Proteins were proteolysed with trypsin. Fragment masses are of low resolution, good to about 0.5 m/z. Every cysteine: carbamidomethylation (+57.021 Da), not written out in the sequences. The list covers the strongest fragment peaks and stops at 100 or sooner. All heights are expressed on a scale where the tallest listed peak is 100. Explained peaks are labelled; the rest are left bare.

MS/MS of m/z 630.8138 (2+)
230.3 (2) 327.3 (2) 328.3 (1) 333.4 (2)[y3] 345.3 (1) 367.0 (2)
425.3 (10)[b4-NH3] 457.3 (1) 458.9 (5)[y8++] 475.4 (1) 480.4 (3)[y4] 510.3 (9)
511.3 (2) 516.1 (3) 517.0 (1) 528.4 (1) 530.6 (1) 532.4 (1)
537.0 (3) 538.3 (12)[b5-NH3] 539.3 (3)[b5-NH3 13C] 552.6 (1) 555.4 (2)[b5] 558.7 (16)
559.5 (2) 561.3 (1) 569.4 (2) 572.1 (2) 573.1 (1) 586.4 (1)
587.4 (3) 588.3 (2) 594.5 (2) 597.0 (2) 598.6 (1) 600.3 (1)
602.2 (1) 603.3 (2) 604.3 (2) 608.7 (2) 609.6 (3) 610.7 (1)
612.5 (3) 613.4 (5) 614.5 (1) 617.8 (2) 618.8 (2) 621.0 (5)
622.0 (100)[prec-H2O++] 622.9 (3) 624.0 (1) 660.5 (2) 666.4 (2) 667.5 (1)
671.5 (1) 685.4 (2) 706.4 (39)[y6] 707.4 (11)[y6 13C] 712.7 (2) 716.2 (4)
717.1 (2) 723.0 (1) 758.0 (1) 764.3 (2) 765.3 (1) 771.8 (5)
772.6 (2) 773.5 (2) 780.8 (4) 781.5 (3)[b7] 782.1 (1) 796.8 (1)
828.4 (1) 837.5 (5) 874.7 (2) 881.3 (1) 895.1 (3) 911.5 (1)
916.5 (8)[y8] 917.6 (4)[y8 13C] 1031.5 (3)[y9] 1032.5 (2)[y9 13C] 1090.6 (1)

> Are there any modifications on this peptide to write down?
None to report.

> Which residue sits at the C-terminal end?
Arginine, written R.

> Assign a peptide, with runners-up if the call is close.
QTDPLPEFSAR - 99%

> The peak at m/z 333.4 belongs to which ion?
The identity of the m/z 333.4 peak is y3: the last 3 residues (SAR), charge 1+.

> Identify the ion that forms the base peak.
mz=622.0; ion=prec-H2O++; description=the whole peptide after loss of water

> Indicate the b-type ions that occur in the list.
b5 and b7.

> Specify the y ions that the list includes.
y3, y4, y6, y8 and y9.